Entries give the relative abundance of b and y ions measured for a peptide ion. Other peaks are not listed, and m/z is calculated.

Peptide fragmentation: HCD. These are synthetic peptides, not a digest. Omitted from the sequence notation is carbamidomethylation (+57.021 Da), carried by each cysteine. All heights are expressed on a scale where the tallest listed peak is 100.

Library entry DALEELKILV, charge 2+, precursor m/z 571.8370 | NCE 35
118.086 = 54 [y1]
187.071 = 100 [b2]
231.170 = 95 [y2]
300.155 = 55 [b3]
344.254 = 7 [y3]
429.198 = 17 [b4]
472.349 = 26 [y4]
558.241 = 34 [b5]
585.433 = 19 [y5]
671.325 = 42 [b6]
714.476 = 36 [y6]
799.420 = 13 [b7]
843.519 = 49 [y7]
912.504 = 73 [b8]
956.603 = 6 [y8]
1025.588 = 8 [b9]

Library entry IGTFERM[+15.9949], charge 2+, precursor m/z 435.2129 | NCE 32
166.053 = 19 [y1]
171.113 = 31 [b2]
272.160 = 6 [b3]
299.636 = 4 [y4^2+]
322.154 = 13 [y2]
451.197 = 35 [y3]
598.265 = 40 [y4]
699.313 = 29 [y5]
756.334 = 100 [y6]

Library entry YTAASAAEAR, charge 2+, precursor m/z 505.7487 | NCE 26
175.119 = 2 [y1]
246.156 = 7 [y2]
265.118 = 46 [b2]
302.656 = 2 [y6^2+]
336.155 = 11 [b3]
373.693 = 2 [y8^2+]
375.199 = 4 [y3]
407.193 = 9 [b4]
424.217 = 4 [y9^2+]
446.236 = 15 [y4]
494.225 = 2 [b5]
517.273 = 20 [y5]
604.305 = 51 [y6]
675.342 = 40 [y7]
746.379 = 100 [y8]
847.427 = 17 [y9]

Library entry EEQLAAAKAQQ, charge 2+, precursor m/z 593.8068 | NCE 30
147.076 = 25 [y1]
259.092 = 31 [b2]
387.151 = 50 [b3]
474.267 = 25 [y4]
500.235 = 9 [b4]
520.772 = 25 [b10^2+]
529.285 = 25 [y10^2+]
545.304 = 56 [y5]
616.341 = 66 [y6]
687.378 = 100 [y7]
800.462 = 31 [y8]

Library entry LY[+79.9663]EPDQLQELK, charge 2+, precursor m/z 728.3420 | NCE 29
147.113 = 5 [y1]
260.197 = 7 [y2]
357.121 = 70 [b2]
389.239 = 6 [y3]
485.764 = 7 [y8^2+]
486.164 = 53 [b3]
517.298 = 9 [y4]
550.285 = 1 [y9^2+]
630.382 = 9 [y5]
698.243 = 2 [b5]
758.441 = 9 [y6]
826.302 = 5 [b6]
873.468 = 7 [y7]
939.386 = 4 [b7]
970.520 = 100 [y8]
1067.444 = 1 [b8]
1099.563 = 36 [y9]
1196.487 = 2 [b9]
1342.593 = 12 [y10]

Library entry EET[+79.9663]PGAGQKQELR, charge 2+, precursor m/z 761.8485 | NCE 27
175.119 = 4 [y1]
288.203 = 8 [y2]
417.246 = 3 [y3]
440.106 = 8 [b3]
465.262 = 1 [y8^2+]
542.299 = 100 [y10^2+]
545.304 = 4 [y4]
632.806 = 5 [y11^2+]
673.399 = 4 [y5]
697.327 = 1 [y12^2+]
801.458 = 3 [y6]
858.479 = 11 [y7]
929.516 = 3 [y8]
986.538 = 2 [y9]
1083.591 = 15 [y10]
1235.494 = 2 [b11]

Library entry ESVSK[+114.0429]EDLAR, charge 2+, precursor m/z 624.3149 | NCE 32
175.119 = 13 [y1]
217.082 = 12 [b2]
246.156 = 12 [y2]
316.150 = 2 [b3]
359.240 = 20 [y3]
403.182 = 1 [b4]
423.227 = 8 [y6^2+]
466.743 = 33 [y7^2+]
474.267 = 25 [y4]
516.278 = 14 [y8^2+]
559.794 = 5 [y9^2+]
603.310 = 64 [y5]
645.320 = 1 [b5]
845.448 = 32 [y6]
932.480 = 100 [y7]
1031.548 = 17 [y8]
1118.580 = 3 [y9]

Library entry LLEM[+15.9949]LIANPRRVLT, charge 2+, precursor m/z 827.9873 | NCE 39
120.066 = 1 [y1]
227.175 = 100 [b2]
233.150 = 2 [y2]
356.218 = 39 [b3]
428.262 = 4 [y7^2+]
463.780 = 5 [y8^2+]
488.319 = 18 [y4]
503.253 = 13 [b4]
520.322 = 6 [y9^2+]
576.864 = 11 [y10^2+]
650.382 = 2 [y11^2+]
741.473 = 10 [y6]
768.458 = 4 [b13^2+]
855.516 = 4 [y7]
926.553 = 9 [y8]
1039.637 = 6 [y9]
1152.721 = 4 [y10]

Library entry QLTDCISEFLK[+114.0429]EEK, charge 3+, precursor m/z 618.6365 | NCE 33
147.113 = 15 [y1]
242.150 = 9 [b2]
276.155 = 15 [y2]
380.714 = 7 [y5^2+]
405.198 = 21 [y3]
454.248 = 12 [y6^2+]
458.225 = 15 [b4]
562.285 = 6 [y8^2+]
618.255 = 20 [b5]
618.827 = 5 [y9^2+]
647.336 = 100 [y4]
698.842 = 8 [y10^2+]
731.339 = 6 [b6]
756.356 = 4 [y11^2+]
760.420 = 67 [y5]
806.880 = 3 [y12^2+]
907.488 = 76 [y6]
947.414 = 7 [b8]
1036.531 = 37 [y7]
1123.563 = 90 [y8]
1236.647 = 13 [y9]
1396.678 = 3 [y10]

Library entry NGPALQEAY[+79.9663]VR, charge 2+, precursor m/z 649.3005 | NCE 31
172.072 = 9 [b2]
175.119 = 20 [y1]
269.124 = 33 [b3]
274.187 = 10 [y2]
340.162 = 19 [b4]
423.181 = 5 [y6^2+]
453.246 = 11 [b5]
479.723 = 6 [y7^2+]
517.217 = 16 [y3]
563.768 = 97 [y9^2+]
588.254 = 59 [y4]
592.279 = 15 [y10^2+]
717.297 = 61 [y5]
845.355 = 29 [y6]
958.439 = 100 [y7]
1029.476 = 34 [y8]
1126.529 = 15 [y9]

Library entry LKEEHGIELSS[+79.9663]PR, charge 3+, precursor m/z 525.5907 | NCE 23
175.119 = 1 [y1]
242.186 = 3 [b2]
272.172 = 27 [y2]
319.169 = 2 [b5^2+]
347.680 = 2 [b6^2+]
404.222 = 9 [b7^2+]
468.743 = 9 [b8^2+]
525.285 = 100 [b9^2+]
538.250 = 2 [y9^2+]
568.801 = 2 [b10^2+]
637.330 = 4 [b5]
639.286 = 5 [y5]
652.300 = 2 [b11^2+]
667.293 = 18 [y11^2+]
694.352 = 3 [b6]
731.340 = 7 [y12^2+]
768.329 = 8 [y6]
936.479 = 3 [b8]
938.434 = 2 [y8]

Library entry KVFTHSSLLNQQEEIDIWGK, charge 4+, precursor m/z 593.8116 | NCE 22
204.134 = 22 [y2]
366.208 = 4 [y6^2+]
376.545 = 15 [b10^3+]
390.214 = 30 [y3]
394.208 = 4 [b7^2+]
419.231 = 56 [b11^3+]
450.751 = 33 [b8^2+]
461.917 = 37 [b12^3+]
503.298 = 15 [y4]
504.932 = 41 [b13^3+]
507.293 = 67 [b9^2+]
547.946 = 15 [b14^3+]
559.280 = 15 [y9^2+]
564.314 = 81 [b10^2+]
618.325 = 67 [y5]
628.343 = 81 [b11^2+]
692.373 = 52 [b12^2+]
731.409 = 52 [y6]
756.894 = 33 [b13^2+]
821.415 = 52 [b14^2+]
860.451 = 100 [y7]
935.471 = 26 [b16^2+]
989.494 = 93 [y8]
992.013 = 22 [b17^2+]
1117.552 = 19 [y9]

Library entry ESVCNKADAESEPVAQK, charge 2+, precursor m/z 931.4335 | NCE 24
346.208 = 50 [y3]
542.330 = 100 [y5]
773.862 = 50 [y14^2+]
1144.548 = 50 [y11]
1320.537 = 50 [b12]

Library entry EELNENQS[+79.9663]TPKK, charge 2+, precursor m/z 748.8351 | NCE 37
147.113 = 25 [y1]
259.092 = 100 [b2]
275.208 = 16 [y2]
372.177 = 8 [b3]
372.261 = 77 [y3]
473.308 = 24 [y4]
615.262 = 6 [b5]
619.792 = 3 [y10^2+]
640.307 = 6 [y5]
882.408 = 10 [y7]
1125.494 = 6 [y9]